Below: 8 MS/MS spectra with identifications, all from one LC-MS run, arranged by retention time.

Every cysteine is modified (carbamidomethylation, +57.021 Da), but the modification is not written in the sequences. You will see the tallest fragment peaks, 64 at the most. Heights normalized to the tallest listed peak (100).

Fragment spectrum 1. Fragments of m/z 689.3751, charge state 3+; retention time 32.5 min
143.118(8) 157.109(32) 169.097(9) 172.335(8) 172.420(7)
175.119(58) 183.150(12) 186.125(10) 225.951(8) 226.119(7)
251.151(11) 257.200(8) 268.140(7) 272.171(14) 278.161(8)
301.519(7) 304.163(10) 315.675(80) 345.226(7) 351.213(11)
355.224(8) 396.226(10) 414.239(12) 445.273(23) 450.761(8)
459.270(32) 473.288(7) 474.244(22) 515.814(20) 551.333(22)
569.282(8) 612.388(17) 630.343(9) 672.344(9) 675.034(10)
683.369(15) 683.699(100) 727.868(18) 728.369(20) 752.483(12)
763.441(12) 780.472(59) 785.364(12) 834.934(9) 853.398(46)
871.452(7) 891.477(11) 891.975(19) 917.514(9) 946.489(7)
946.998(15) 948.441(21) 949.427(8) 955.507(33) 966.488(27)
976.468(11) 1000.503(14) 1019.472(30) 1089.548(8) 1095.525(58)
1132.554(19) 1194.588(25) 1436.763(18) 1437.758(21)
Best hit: RQLTIPAHLAYGDRGAGGGR
Confidence in the match: high, 99%
Close rivals: none close
Calculated monoisotopic mass: 2065.0930 Da | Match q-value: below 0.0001 | Residues whose order the peaks leave open: T4-I5, Y11-D13, G15-G19
Assigned peaks: 157.109 (y1-H2O+), 169.097 (internal-PA), 175.119 (y1+), 251.151 (internal-HL), 268.140 (b2-NH3+), 315.675 (y7++), 355.224 (b6++), 450.761 (b8-NH3++), 459.270 (b8++), 474.244 (y6+), 515.814 (b9++), 551.333 (b10++), 612.388 (b5+), 630.343 (y7+), 683.369 (p-H2O+++), 683.699 (p-NH3+++), 727.868 (y15++), 728.369 (y15++ M+1), 752.483 (a7+), 763.441 (b7-NH3+), 780.472 (b7+), 785.364 (y9-NH3+), 834.934 (y17++), 891.477 (y18++), 891.975 (y18++ M+1), 946.489 (b19++), 946.998 (y19-NH3++), 948.441 (y10-NH3+), 955.507 (y19++), 1019.472 (y11-NH3+), 1132.554 (y12-NH3+), 1436.763 (b13+), 1437.758 (b13+ M+1)

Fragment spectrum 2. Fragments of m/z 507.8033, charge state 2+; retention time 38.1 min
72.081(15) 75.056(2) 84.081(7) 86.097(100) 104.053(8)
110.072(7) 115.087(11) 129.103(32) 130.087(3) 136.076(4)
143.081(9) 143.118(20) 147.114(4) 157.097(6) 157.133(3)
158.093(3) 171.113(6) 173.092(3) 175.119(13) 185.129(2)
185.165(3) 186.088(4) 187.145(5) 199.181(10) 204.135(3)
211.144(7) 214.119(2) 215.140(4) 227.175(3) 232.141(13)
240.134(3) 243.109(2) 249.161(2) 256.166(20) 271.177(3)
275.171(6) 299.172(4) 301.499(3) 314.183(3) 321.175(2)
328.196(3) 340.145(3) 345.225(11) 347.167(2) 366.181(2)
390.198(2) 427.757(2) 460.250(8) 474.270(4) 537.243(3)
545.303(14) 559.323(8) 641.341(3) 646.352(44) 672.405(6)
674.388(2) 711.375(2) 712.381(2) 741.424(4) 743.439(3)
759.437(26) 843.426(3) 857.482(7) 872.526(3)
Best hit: AAILTAEGIR
Confidence in the match: high, 99%
Close rivals: none close
Calculated monoisotopic mass: 1013.5869 Da | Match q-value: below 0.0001 | Residues whose order the peaks leave open: G8-I9
Assigned peaks: 86.097 (imm L/I), 115.087 (a2+), 143.081 (b2+), 143.118 (internal-GI-CO), 157.133 (internal-AI-CO), 158.093 (y1-NH3+), 171.113 (internal-GI), 173.092 (internal-TA), 175.119 (y1+), 185.129 (internal-AI), 187.145 (internal-LT-CO), 199.181 (internal-IL-CO), 215.140 (internal-LT), 227.175 (internal-IL), 256.166 (b3+), 271.177 (y2-NH3+), 328.196 (y3-NH3+), 345.225 (y3+), 427.757 (y8-H2O++), 474.270 (y4+), 545.303 (y5+), 646.352 (y6+), 741.424 (y7-H2O+), 759.437 (y7+), 872.526 (y8+)

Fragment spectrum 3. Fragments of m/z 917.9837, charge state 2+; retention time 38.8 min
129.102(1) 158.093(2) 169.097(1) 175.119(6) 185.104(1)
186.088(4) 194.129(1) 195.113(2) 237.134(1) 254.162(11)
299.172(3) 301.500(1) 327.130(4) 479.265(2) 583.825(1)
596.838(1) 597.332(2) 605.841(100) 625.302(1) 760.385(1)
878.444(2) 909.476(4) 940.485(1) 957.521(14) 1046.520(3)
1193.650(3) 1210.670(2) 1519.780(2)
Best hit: NAIPNDPRPPMVTSGLR
Confidence in the match: fairly high, 90%
Close rivals: none close
Calculated monoisotopic mass: 1833.9520 Da | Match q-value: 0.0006 | Residues whose order the peaks leave open: N1-A2, P4-D6, P7-R8, P9-L16
Assigned peaks: 158.093 (a2+), 175.119 (y1+), 186.088 (b2+), 195.113 (internal-PP), 254.162 (internal-PR), 299.172 (b3+), 327.130 (internal-PND), 479.265 (y9++), 596.838 (y11-H2O++), 597.332 (y11-NH3++), 605.841 (y11++), 625.302 (b6+), 760.385 (y14-NH3++), 878.444 (b8+), 909.476 (p-NH3++), 940.485 (y9-NH3+), 957.521 (y9+), 1193.650 (y11-NH3+), 1210.670 (y11+), 1519.780 (y14-NH3+)

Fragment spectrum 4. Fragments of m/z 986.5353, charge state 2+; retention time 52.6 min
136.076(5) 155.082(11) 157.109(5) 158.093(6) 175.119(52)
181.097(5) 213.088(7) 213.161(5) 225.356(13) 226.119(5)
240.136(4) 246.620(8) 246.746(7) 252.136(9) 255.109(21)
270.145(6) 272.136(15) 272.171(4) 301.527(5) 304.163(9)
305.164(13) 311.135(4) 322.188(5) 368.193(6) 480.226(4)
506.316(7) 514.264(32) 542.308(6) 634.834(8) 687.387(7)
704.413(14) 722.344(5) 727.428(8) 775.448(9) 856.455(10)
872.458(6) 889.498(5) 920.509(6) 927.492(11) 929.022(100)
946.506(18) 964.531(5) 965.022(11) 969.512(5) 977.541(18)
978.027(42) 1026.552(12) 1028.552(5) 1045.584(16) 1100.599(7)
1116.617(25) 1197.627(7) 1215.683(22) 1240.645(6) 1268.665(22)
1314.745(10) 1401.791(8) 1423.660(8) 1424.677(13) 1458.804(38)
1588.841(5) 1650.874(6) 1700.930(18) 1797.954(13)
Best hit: DRLEGSVVAVGNAPTALFR
Confidence in the match: high, 99%
Close rivals: none close
Calculated monoisotopic mass: 1971.0538 Da | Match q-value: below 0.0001 | Residues whose order the peaks leave open: L3-E4, P14-T15, A16-L17
Assigned peaks: 157.109 (y1-H2O+), 158.093 (y1-NH3+), 175.119 (y1+), 252.136 (internal-APT-H2O), 255.109 (b2-NH3+), 270.145 (internal-APT), 272.136 (b2+), 305.164 (y2-NH3+), 322.188 (y2+), 368.193 (b3-NH3+), 506.316 (y4+), 514.264 (b4+), 634.834 (b13++), 687.387 (y6-NH3+), 704.413 (y6+), 775.448 (y7+), 856.455 (b8+), 872.458 (y8-NH3+), 889.498 (y8+), 920.509 (y18-NH3++), 927.492 (b9+), 929.022 (y18++), 946.506 (y9+), 977.541 (p-H2O++), 978.027 (p-NH3++), 1026.552 (b10+), 1028.552 (y10-NH3+), 1045.584 (y10+), 1116.617 (y11+), 1197.627 (b12+), 1215.683 (y12+), 1268.665 (b13+), 1314.745 (y13+), 1401.791 (y14+), 1458.804 (y15+), 1650.874 (b17+), 1700.930 (y17+), 1797.954 (b18+)

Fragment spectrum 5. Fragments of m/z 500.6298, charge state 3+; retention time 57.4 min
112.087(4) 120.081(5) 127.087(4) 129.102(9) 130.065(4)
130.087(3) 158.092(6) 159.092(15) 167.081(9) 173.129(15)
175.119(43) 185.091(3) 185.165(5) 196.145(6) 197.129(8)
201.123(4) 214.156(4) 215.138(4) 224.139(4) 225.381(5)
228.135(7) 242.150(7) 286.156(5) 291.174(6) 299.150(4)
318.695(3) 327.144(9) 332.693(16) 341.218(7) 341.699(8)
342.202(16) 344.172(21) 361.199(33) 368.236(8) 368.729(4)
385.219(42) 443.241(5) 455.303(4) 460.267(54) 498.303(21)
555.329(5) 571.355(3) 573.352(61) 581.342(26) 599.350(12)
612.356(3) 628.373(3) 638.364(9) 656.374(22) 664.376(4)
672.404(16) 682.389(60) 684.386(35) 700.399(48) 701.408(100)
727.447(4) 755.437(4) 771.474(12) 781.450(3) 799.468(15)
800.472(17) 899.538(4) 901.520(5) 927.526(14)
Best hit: RLDLTTVQLVWR
Confidence in the match: high, 99%
Close rivals: none close
Calculated monoisotopic mass: 1498.8620 Da | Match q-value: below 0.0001 | Residues whose order the peaks leave open: R1-D3
Assigned peaks: 112.087 (imm R-NH3), 127.087 (b2-NH3++), 158.092 (y1-NH3+), 159.092 (imm W), 173.129 (internal-TV-CO), 175.119 (y1+), 197.129 (internal-LT-H2O), 201.123 (internal-TV), 214.156 (internal-QL-CO), 215.138 (internal-LT), 228.135 (internal-VQ), 242.150 (internal-QL), 286.156 (internal-VW), 291.174 (b5-H2O++), 341.218 (internal-VQL), 341.699 (b6-H2O++), 342.202 (internal-LDL), 344.172 (y2-NH3+), 361.199 (y2+), 385.219 (b3+), 443.241 (y3-NH3+), 460.267 (y3+), 498.303 (b4+), 571.355 (a5+), 573.352 (y4+), 581.342 (b5-H2O+), 599.350 (b5+), 672.404 (a6+), 682.389 (b6-H2O+), 684.386 (y5-NH3+), 700.399 (b6+), 701.408 (y5+), 771.474 (a7+), 781.450 (b7-H2O+), 799.468 (b7+), 800.472 (y6+), 901.520 (y7+), 927.526 (b8+)

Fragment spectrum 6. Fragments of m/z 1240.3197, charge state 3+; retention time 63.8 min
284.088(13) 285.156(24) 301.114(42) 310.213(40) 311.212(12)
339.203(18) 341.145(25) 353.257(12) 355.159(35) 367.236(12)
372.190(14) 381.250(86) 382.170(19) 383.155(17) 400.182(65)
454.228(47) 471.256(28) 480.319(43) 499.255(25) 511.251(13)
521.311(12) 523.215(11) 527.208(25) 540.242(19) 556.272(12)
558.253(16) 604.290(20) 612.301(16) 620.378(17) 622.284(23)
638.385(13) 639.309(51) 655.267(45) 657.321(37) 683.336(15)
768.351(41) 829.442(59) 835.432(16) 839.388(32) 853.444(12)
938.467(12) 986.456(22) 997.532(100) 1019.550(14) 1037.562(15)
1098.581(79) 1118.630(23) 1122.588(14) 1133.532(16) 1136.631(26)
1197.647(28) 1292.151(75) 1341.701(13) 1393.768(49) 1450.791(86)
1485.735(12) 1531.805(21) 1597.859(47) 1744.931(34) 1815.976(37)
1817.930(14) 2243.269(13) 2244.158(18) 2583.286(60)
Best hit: VGQDVGTPVIAVPGADGEQIAFFGPVVTPAPKGEEAAK
Confidence in the match: fairly high, 90%
Close rivals: none close
Calculated monoisotopic mass: 3717.9254 Da | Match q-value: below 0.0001 | Residues whose order the peaks leave open: V1-Q3, P8-V9, I10-A11, P13-I20, P25-V26, P29-A30, P31-K32, G33-K38
Assigned peaks: 285.156 (b3+), 301.114 (internal-GQD), 310.213 (internal-PVI), 341.145 (internal-PGAD), 372.190 (a4+), 381.250 (internal-PVIA), 382.170 (b4-H2O+), 383.155 (b4-NH3+), 400.182 (b4+), 471.256 (a5+), 480.319 (internal-PVIAV), 499.255 (b5+), 527.208 (internal-PGADGE), 556.272 (b6+), 604.290 (y6+), 612.301 (internal-PKGEEA), 639.309 (b7-H2O+), 657.321 (b7+), 829.442 (y8+), 835.432 (b9-H2O+), 853.444 (b9+), 997.532 (y10+), 1019.550 (b11-H2O+), 1037.562 (b11+), 1098.581 (y11+), 1118.630 (b12-H2O+), 1136.631 (b12+), 1197.647 (y12+), 1292.151 (y26++), 1341.701 (y27++), 1393.768 (y14+), 1450.791 (y15+), 1531.805 (y31++), 1597.859 (y16+), 1744.931 (y17+), 1815.976 (y18+), 2583.286 (y26+)

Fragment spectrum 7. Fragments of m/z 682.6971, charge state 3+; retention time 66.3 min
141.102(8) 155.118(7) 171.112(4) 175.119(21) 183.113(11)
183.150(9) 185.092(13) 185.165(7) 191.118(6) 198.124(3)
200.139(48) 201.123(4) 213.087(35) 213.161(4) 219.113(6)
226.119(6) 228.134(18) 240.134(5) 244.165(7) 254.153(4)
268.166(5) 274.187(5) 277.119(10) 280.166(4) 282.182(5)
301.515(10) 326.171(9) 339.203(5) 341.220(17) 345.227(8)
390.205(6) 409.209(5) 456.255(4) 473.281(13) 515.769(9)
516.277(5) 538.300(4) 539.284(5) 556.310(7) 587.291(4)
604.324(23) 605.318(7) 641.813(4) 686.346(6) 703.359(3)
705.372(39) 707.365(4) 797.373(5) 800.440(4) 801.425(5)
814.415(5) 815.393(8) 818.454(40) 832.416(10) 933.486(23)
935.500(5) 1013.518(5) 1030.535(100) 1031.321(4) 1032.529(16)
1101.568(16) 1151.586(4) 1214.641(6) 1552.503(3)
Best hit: NLLGSAFELAPDLTMQAVR
Confidence in the match: high, 99%
Close rivals: none close
Calculated monoisotopic mass: 2045.0616 Da | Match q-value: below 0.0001 | Residues whose order the peaks leave open: N1-L2, G4-A6, F7-E8
Assigned peaks: 171.112 (internal-LG), 175.119 (y1+), 185.092 (internal-PD-CO), 191.118 (internal-AF-CO), 200.139 (a2+), 213.087 (internal-PD), 219.113 (internal-AF), 228.134 (b2+), 274.187 (y2+), 277.119 (internal-FE), 282.182 (internal-LAP), 326.171 (internal-PDL), 341.220 (b3+), 345.227 (y3+), 390.205 (internal-FEL), 456.255 (y4-NH3+), 473.281 (y4+), 515.769 (y9++), 538.300 (b6-H2O+), 539.284 (b6-NH3+), 556.310 (b6+), 587.291 (y5-NH3+), 604.324 (y5+), 686.346 (b7-NH3+), 705.372 (y6+), 800.440 (y7-H2O+), 801.425 (y7-NH3+), 814.415 (b8-H2O+), 815.393 (b8-NH3+), 818.454 (y7+), 832.416 (b8+), 933.486 (y8+), 1013.518 (y9-NH3+), 1030.535 (y9+), 1101.568 (y10+), 1214.641 (y11+)

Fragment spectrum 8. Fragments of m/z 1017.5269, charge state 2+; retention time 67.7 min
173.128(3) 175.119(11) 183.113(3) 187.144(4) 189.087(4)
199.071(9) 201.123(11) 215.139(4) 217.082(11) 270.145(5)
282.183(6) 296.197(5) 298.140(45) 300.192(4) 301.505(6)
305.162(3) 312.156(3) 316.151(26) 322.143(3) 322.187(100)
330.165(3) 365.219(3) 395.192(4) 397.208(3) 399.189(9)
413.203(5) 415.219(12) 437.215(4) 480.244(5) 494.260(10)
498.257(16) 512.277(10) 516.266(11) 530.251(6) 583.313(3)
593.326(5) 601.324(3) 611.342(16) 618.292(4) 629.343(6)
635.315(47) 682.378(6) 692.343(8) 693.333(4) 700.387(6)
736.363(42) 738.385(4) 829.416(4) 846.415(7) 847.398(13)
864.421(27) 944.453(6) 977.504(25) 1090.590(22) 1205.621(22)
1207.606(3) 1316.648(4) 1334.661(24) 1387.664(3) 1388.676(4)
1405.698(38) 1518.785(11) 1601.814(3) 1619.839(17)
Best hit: DTVVTLAEDLLQTPTDFR
Confidence in the match: high, 99%
Close rivals: none close
Calculated monoisotopic mass: 2033.0317 Da | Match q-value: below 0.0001 | Residues whose order the peaks leave open: D1-T2, P14-T15
Assigned peaks: 173.128 (internal-TV-CO), 175.119 (y1+), 183.113 (internal-TV-H2O), 187.144 (internal-TL-CO), 189.087 (a2+), 199.071 (b2-H2O+), 201.123 (internal-TV), 215.139 (internal-TL), 217.082 (b2+), 282.183 (internal-TVV-H2O), 298.140 (b3-H2O+), 300.192 (internal-TVV), 305.162 (y2-NH3+), 316.151 (b3+), 322.187 (y2+), 397.208 (b4-H2O+), 415.219 (b4+), 437.215 (y3+), 498.257 (b5-H2O+), 516.266 (b5+), 611.342 (b6-H2O+), 618.292 (y5-NH3+), 635.315 (y5+), 682.378 (b7-H2O+), 700.387 (b7+), 736.363 (y6+), 846.415 (y7-H2O+), 847.398 (y7-NH3+), 864.421 (y7+), 944.453 (b9+), 977.504 (y8+), 1090.590 (y9+), 1205.621 (y10+), 1316.648 (y11-H2O+), 1334.661 (y11+), 1388.676 (y12-NH3+), 1405.698 (y12+), 1518.785 (y13+), 1601.814 (y14-H2O+), 1619.839 (y14+)

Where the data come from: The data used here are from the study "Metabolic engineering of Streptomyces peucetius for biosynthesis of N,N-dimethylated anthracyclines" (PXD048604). Sample origin: Streptomyces peucetius subsp. caesius. For digestion, trypsin was used. Instrument: Q Exactive HF; fragmentation: HCD.